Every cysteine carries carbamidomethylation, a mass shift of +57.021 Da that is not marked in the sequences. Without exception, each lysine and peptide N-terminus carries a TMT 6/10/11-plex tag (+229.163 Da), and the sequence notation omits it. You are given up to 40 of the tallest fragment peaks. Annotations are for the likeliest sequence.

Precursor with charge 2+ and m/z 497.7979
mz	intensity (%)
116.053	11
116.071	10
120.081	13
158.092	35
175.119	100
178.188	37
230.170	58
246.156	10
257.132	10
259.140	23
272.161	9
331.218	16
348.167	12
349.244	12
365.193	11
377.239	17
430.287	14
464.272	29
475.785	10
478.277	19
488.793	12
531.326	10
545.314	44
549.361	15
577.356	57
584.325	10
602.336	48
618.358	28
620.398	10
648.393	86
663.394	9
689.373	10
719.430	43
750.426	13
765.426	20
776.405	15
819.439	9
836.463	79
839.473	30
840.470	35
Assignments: 175.119 -> y1, 531.326 -> y5, 618.358 -> y6, 377.239 -> b1, 464.272 -> b2, 577.356 -> b3, 648.393 -> b4, 719.430 -> b5, 158.092 -> y1-NH3, 259.140 -> y2-NH3, 349.244 -> a1, 549.361 -> a3, 620.398 -> a4, 488.793 -> parent-H2O 2+, 272.161 -> internal SLA, 120.081 -> imm(F), 230.170 -> whole tag
Top candidate: FSLAATR, probability 0.99
PTMs: only the fixed ones
Calculated mass: 993.5810 Da
Error: +0.2 ppm
Bond coverage: 6 of 6
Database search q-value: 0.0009
Measured neutral mass: 993.581 Da

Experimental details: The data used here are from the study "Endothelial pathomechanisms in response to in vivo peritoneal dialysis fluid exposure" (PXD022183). Organism: Homo sapiens. Proteolytic enzyme: trypsin. Spectra were recorded on Q Exactive using HCD fragmentation.